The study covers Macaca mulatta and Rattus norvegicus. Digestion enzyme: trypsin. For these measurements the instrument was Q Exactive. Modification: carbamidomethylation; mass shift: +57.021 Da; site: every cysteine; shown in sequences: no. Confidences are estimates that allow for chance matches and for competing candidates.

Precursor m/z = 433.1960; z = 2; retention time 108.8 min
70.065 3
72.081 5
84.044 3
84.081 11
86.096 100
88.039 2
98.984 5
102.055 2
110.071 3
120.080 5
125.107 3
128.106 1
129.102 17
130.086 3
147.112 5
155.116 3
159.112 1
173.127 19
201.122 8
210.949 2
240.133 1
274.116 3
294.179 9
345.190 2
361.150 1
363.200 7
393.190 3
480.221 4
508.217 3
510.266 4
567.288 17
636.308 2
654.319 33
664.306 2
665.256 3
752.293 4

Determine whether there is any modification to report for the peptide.
None.

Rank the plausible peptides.
LSCNDTR, probability 90%

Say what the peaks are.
[(665.256, "y5"), (752.293, "y6"), (201.122, "b2"), (361.150, "b3"), (173.127, "a2"), (86.096, "Imm-L/I"), (88.039, "Imm-D")]

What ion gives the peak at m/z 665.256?
m/z 665.256 is identified as y5, representing the last 5 residues (CNDTR), charge 1+.